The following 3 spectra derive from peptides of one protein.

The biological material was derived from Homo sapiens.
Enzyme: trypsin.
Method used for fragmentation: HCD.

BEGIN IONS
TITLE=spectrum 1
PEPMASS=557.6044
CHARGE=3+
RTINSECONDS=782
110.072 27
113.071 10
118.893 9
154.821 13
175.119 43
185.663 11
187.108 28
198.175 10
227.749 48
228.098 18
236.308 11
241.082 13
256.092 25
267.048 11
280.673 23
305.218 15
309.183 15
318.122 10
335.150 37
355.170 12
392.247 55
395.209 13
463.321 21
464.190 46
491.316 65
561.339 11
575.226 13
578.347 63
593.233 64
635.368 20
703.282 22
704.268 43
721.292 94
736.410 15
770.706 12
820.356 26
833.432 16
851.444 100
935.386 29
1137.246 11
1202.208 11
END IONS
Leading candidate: (tmtpro)-SVSGTDVQEEC(cam)R - firm, 99%
Peak identities:
175.119: y1 +R
335.150: y2 +C(cam)
464.190: y3 +E
593.233: y4 +E
721.292: y5 +Q
820.356: y6 +V
935.386: y7 +D
392.247: b1 +(tmtpro)-S
491.316: b2 +V
578.347: b3 +S
635.368: b4 +G
736.410: b5 +T
851.444: b6 +D
318.122: y2-NH3
575.226: y4-H2O
703.282: y5-H2O
704.268: y5-NH3
833.432: b6-H2O
463.321: a2
187.108: int(VS)

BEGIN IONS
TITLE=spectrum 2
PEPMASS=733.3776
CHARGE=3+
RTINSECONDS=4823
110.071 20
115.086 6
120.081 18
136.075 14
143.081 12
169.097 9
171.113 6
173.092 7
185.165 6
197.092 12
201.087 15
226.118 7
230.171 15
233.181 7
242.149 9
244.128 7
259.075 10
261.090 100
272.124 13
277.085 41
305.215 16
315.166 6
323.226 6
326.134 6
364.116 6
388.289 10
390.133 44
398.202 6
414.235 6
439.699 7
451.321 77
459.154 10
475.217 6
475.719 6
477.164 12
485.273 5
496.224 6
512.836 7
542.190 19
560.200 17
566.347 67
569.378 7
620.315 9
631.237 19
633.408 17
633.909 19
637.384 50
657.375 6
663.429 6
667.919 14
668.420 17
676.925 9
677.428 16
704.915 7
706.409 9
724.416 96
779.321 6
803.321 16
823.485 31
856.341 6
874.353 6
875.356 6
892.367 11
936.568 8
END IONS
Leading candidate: (ac)-AM(ox)ESTATAAVAAELVSADK(tmtpro) - firm, 99%
Peak identities:
451.321: y1 +K(tmtpro)
566.347: y2 +D
637.384: y3 +A
724.416: y4 +S
823.485: y5 +V
936.568: y6 +L
261.090: b2 +(ac)-AM(ox)
390.133: b3 +E
477.164: b4 +S
892.367: b9
706.409: y4-H2O
197.092: b2-CH4SO
326.134: b3-CH4SO
459.154: b4-H2O
560.200: b5-H2O
631.237: b6-H2O
803.321: b8-H2O
874.353: b9-H2O
115.086: int(AA-CO)
143.081: int(AA)
171.113: int(AV)
173.092: int(TA)
201.087: int(AE)
226.118: int(ATA-H2O)
242.149: int(AAV)
244.128: int(ATA)
259.075: int(M(ox)E-H2O)
272.124: int(AAE)
277.085: int(M(ox)E)
315.166: int(ATAA)
364.116: int(M(ox)ES)
305.215: cleaved tag
875.356: b9-H2O iso1

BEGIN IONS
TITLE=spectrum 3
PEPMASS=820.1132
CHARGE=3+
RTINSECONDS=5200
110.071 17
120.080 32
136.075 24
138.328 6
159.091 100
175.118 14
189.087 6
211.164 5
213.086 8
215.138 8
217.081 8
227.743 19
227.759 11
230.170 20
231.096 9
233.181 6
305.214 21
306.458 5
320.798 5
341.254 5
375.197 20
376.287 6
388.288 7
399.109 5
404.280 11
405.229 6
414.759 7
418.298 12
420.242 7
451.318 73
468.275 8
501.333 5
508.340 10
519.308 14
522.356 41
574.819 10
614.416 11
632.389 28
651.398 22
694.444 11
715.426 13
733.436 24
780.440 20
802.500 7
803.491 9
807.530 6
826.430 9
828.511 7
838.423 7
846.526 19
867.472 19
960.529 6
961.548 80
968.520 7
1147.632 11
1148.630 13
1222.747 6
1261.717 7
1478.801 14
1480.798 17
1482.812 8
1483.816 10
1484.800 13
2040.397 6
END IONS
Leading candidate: (tmtpro)-VDLTLDWLTETSEEAK(tmtpro) - firm, 99%
Peak identities:
451.318: y1 +K(tmtpro)
522.356: y2 +A
651.398: y3 +E
780.440: y4 +E
867.472: y5 +S
968.520: y6 +T
404.280: b1 +(tmtpro)-V
519.308: b2 +D
632.389: b3 +L
733.436: b4 +T
846.526: b5 +L
961.548: b6 +D
1147.632: b7 +W
715.426: b4-H2O
828.511: b5-H2O
376.287: a1
189.087: int(TS)
213.086: int(TE-H2O)
215.138: int(LT)
217.081: int(SE)
231.096: int(TE)
159.091: imm W
305.214: cleaved tag
1148.630: b7 iso1

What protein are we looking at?
Nuclear autoantigenic sperm protein (NASP, P49321).

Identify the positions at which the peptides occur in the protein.
AMESTATAAVAAELVSADK (2-20), VDLTLDWLTETSEEAK (199-214), SVSGTDVQEECR (244-255).

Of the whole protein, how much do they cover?
The peptides include 47 of the 788 residues of the protein (6%).